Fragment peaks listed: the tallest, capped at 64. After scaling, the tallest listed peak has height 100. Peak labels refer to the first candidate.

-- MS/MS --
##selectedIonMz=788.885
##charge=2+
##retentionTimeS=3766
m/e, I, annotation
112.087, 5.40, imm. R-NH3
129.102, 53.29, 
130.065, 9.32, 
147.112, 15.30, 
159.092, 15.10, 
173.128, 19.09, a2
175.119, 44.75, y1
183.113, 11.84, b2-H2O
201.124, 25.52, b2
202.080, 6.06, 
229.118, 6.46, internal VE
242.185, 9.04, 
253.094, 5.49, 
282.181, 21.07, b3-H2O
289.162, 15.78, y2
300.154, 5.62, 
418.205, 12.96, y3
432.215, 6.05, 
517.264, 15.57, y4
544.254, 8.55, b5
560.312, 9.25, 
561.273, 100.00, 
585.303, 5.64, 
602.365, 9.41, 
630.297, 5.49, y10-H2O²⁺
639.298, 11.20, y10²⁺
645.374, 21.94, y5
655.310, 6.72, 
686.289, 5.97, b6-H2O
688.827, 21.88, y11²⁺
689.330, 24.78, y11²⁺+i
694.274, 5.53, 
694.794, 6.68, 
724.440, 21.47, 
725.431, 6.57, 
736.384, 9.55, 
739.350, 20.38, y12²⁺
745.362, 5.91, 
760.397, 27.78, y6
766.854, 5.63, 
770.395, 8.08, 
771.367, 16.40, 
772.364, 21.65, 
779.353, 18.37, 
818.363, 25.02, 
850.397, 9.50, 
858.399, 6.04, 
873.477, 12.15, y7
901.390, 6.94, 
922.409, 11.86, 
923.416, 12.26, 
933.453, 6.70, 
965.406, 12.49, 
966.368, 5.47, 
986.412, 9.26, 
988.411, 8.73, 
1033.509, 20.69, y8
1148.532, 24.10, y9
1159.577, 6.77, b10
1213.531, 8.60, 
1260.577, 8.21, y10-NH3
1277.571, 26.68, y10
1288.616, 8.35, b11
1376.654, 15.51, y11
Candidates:
1. VTVEDC(+57.02)IDKVENR | very strong, 99%
Mods: carbamidomethylation on C6 | Chemical formula: C64H109N19O25S | Matched intensity: 47% | Bond coverage: 12 of 12 | Measured neutral mass: 1575.755 Da

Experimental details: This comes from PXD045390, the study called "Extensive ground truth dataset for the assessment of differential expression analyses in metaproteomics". The proteins were cleaved with trypsin. For these measurements the instrument was Orbitrap Exploris 480 and fragmentation was done by HCD.